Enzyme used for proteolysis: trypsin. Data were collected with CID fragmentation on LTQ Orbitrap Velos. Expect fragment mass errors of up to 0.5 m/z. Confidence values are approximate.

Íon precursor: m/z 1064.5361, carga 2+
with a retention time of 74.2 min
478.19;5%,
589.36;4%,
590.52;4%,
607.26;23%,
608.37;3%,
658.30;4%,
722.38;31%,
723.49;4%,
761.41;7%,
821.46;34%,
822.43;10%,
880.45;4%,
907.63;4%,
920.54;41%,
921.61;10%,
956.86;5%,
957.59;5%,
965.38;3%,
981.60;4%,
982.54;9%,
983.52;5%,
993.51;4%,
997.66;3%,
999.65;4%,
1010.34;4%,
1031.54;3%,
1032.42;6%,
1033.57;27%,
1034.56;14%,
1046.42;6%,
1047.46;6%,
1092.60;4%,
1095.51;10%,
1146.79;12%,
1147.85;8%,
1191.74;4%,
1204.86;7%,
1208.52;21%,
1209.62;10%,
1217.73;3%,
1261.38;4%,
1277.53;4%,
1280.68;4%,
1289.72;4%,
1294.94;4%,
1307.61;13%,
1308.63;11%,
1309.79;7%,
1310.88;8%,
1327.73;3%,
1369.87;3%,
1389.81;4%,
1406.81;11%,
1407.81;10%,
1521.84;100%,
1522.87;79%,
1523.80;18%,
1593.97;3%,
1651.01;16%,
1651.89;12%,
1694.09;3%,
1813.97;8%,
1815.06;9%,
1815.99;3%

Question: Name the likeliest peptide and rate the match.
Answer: SQVYEPDYLIVVDATLM(+15.99)R
Probability correct: 99%

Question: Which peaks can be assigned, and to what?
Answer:
ion	m/z
y6	722.38
y7	821.46
y8	920.54
y9	1033.57
y10	1146.79
y13	1521.84
y13++	761.41
y14	1651.01
y15	1813.97
y15++	907.63
b4	478.19
b5	607.26
b8	982.54
b9	1095.51
b10	1208.52
b11	1307.61
b12	1406.81
b8-NH3	965.38
b10-NH3	1191.74
b11-H2O	1289.72
b12-NH3	1389.81
b5 isotope	608.37
y6 isotope	723.49
y7 isotope	822.43
y8 isotope	921.61
b8 isotope	983.52
y9 isotope	1034.56
y10 isotope	1147.85
b10 isotope	1209.62
b11 isotope	1308.63
b12 isotope	1407.81
y13 isotope	1522.87
y14 isotope	1651.89
y15 isotope	1815.06

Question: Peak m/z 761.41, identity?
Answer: m/z 761.41 is due to y13++, that is, the last 13 residues (PDYLIVVDATLMR), charge 2+.

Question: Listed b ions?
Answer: b4, b5, b8, b9, b10, b11 and b12.